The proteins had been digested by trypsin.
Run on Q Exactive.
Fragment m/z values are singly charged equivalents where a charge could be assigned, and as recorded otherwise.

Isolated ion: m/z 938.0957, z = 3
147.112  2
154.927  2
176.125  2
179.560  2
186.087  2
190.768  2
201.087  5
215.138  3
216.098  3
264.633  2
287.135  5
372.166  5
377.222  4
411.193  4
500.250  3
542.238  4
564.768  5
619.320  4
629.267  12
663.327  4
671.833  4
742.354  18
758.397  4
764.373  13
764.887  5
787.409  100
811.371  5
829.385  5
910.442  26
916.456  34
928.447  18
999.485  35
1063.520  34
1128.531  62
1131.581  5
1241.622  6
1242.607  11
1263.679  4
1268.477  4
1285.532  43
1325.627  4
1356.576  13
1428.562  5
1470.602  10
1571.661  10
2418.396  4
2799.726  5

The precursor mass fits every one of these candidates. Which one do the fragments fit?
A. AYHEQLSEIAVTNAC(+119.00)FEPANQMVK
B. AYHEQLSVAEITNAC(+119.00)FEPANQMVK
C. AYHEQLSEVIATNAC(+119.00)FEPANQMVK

B, sequence AYHEQLSVAEITNAC(+119.00)FEPANQMVK.

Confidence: very likely
Annotation: y1 147.112, int(NA) 186.087, int(AE) 201.087, int(IT) 215.138, int(TN) 216.098, int(TNA) 287.135, b3 372.166, y3 377.222, b9^2+ 500.250, int(PANQM) 542.238, b10^2+ 564.768, y5 619.320, b5 629.267, b12-17^2+ 663.327, b12^2+ 671.833, b6 742.354, b14^2+ 764.373, y7 787.409, b7-18 811.371, b7 829.385, b8-18 910.442, y8 916.456, b8 928.447, b9 999.485, y9 1063.520, b10 1128.531, b11 1241.622, y10 1285.532, b12-17 1325.627, y11 1356.576, y12 1470.602, y13 1571.661